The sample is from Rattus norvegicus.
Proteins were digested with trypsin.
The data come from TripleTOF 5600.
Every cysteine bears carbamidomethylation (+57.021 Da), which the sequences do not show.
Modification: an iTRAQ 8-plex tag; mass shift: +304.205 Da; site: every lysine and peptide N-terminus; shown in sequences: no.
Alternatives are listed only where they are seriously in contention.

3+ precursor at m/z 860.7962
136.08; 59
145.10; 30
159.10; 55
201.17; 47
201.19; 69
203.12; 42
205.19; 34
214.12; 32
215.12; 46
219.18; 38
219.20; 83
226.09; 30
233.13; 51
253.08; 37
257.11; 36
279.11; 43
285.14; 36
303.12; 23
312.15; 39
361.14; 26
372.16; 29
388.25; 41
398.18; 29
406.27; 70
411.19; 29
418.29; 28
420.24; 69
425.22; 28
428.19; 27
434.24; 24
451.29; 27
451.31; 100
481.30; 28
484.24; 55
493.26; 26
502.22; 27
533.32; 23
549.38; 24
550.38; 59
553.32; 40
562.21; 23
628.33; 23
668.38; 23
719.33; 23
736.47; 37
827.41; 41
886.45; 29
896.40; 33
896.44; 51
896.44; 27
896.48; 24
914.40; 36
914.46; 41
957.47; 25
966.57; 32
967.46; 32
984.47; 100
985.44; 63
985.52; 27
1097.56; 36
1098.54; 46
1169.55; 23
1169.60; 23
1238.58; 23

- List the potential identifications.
  TFGCGSAIASSSLATEWVK, probability 0.99

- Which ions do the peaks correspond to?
  b1: 406.27
y1: 451.31
y2: 550.38
b2: 553.32
y3: 736.47
b5: 827.41
b6-H2O: 896.44
y5: 966.57
b7-H2O: 967.46
b8: 1098.54
b9: 1169.60

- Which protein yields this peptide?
  Iron-sulfur cluster assembly enzyme ISCU (Iscu, F6T7V8), residues 92 to 110.

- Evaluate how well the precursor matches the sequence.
  Computed m/z 860.7911, giving +5.9 ppm error.

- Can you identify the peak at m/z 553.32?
  At m/z 553.32 the ion is b2, which denotes the first 2 residues (TF), charge 1+.

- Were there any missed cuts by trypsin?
  Count: 0.